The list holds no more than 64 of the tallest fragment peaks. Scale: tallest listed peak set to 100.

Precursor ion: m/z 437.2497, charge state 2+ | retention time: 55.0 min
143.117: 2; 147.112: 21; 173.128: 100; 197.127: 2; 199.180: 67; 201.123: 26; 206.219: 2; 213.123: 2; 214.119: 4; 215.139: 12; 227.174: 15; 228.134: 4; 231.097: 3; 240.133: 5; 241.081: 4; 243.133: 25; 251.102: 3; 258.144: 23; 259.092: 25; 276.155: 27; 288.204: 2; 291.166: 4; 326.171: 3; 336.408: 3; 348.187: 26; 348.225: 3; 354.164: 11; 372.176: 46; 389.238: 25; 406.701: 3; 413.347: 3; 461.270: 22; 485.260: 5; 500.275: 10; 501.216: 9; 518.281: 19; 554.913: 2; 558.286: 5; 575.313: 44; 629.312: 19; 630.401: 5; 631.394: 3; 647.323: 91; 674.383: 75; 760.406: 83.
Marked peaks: y1 147.112; y2 276.155; y3 389.238; y4 518.281; y5 647.323; y6 760.406; b2 227.174; b4 485.260; y2-H2O 258.144; y4-H2O 500.275; y5-H2O 629.312; a2 199.180; int. LE-CO 215.139; int. EE-CO 231.097; int. EE-H2O 241.081; int. LE 243.133; int. EE 259.092; int. LEE-H2O 354.164; int. LEE 372.176; int. EEIE 501.216
Top candidate: ILEEIEK, probability 80%; else LLEELEK, probability 15%
Leucine and isoleucine cannot be told apart here.

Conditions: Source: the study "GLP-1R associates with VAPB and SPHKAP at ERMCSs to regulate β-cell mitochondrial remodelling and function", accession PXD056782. Species: Rattus norvegicus. The sample: material: beta cell line (insulinoma cells); extract: anti-FLAG co-immunoprecipitate, on-bead tryptic digest. Digest: trypsin. Acquisition details: instrument Q Exactive, fragmentation HCD.